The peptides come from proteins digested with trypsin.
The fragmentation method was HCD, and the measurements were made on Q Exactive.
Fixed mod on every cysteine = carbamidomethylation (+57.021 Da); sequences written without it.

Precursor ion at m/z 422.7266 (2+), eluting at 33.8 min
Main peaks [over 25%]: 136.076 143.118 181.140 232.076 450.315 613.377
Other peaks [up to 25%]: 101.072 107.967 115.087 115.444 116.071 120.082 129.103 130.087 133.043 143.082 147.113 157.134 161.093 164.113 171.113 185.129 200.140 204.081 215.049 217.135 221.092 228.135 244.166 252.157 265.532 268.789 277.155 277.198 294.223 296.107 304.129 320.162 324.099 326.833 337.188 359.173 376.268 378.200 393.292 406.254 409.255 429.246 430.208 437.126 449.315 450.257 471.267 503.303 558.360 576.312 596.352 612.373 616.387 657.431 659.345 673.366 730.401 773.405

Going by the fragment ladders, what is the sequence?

The precursor m/z of 422.7266 at charge 2+ translates to a neutral mass of 843.439 Da.

From a start of water plus a proton (19.018), the y ions read from the C-terminal end:
y1 181.140: +162.122 = R(+6.02)
y2 294.223: +113.083 = L/I
y3 393.292: +99.069 = V
y4 450.315: +57.023 = G
y5 613.377: +163.062 = Y
y6 773.405: +160.028 = C(+57.02)
From the last y ion up to MH+: 71.04 = A

Match = ACYGVLR[Label:13C(6)], mass (calc.) = 843.437 Da. Telling L from I takes more than these masses.

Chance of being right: 0.99
Fragment matches:
181.140 y1+
294.223 y2+
393.292 y3+
450.315 y4+
613.377 y5+
773.405 y6+
232.076 b2+
164.113 y1-NH3+
277.198 y2-NH3+
376.268 y3-NH3+
596.352 y5-NH3+
204.081 a2+
221.092 int(YG)
296.107 int(CY-CO)
320.162 int(YGV)
324.099 int(CY)
133.043 immonium C(cam)
136.076 immonium Y